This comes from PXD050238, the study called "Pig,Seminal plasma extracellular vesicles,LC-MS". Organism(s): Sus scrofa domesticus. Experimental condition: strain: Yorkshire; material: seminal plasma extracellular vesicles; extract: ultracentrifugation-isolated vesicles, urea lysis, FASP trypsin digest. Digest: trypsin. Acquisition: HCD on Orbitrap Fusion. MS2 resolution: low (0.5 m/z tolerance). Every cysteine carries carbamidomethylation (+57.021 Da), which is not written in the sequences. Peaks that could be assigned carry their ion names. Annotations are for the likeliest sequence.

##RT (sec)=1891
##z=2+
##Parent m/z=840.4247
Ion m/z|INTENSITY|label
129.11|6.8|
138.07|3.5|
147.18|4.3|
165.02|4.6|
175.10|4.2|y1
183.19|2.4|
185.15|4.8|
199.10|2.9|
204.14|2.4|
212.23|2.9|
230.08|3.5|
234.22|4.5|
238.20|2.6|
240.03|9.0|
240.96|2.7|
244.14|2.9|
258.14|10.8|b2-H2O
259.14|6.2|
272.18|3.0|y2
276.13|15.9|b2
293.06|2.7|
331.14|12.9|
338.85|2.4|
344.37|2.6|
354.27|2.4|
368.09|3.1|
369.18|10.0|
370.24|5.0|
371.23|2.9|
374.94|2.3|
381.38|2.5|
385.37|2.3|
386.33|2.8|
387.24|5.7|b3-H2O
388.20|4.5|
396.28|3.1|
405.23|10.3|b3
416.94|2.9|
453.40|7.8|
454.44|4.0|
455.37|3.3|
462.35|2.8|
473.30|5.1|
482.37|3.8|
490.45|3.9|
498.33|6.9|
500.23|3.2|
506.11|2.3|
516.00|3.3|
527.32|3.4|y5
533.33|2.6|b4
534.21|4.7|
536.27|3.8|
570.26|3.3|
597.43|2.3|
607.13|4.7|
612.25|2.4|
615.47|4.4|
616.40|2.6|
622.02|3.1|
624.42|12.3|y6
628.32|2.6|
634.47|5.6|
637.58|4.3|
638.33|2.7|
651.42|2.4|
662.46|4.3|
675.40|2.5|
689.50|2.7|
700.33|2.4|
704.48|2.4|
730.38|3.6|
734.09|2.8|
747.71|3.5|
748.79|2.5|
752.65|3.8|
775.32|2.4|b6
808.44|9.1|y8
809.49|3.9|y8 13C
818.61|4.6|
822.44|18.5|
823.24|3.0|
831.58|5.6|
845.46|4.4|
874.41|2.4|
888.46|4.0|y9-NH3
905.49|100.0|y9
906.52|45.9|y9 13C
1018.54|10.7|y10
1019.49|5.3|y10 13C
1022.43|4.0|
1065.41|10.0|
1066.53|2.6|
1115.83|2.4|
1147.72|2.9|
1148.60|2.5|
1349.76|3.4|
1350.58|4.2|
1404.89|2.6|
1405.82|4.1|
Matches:
1. FQEQELPPSPPSAPR [confident]
Precursor mass error: +2.0 ppm; Explained intensity: 43%; Cleavages seen: 10 of 14; Protein match: RAS related (RRAS, A0A8D0Q972); Residues: 193-207; Neutral mass: 1678.835 Da; Order not shown by the fragments: F1-Q2, P8-S9, P11-A13